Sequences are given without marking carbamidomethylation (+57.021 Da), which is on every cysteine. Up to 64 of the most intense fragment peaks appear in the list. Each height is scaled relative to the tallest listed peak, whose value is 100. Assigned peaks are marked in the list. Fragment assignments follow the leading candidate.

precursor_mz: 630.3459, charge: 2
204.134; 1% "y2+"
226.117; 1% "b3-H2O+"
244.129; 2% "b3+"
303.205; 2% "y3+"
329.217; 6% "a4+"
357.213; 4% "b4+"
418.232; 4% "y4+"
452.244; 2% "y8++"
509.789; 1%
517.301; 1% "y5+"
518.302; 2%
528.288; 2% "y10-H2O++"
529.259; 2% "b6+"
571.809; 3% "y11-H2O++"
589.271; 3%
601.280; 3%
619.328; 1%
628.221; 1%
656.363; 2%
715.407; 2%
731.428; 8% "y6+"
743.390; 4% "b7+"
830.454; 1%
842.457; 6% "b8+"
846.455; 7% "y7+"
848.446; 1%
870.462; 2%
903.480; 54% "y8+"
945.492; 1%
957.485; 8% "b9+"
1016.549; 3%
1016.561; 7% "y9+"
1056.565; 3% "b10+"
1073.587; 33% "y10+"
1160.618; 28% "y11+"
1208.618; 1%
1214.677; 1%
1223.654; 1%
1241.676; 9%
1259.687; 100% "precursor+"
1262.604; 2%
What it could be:
1. VSGLGDK(hib)VDVGK | 0.90
Chemical formula: C54H94N14O20; Calculated mass: 1258.6769 Da; Bonds covered: 10 of 11; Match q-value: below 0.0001; Protein's organism: Mus musculus

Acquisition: The sample material stems from Mus musculus. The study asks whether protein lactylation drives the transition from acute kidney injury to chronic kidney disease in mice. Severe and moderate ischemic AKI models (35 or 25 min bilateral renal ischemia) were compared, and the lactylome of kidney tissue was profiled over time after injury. Conditions of this sample: material: kidney. Protein digestion was performed with trypsin. Data acquired on timsTOF Pro. Fragment peaks have been charge-reduced to 1+ wherever their charge could be determined.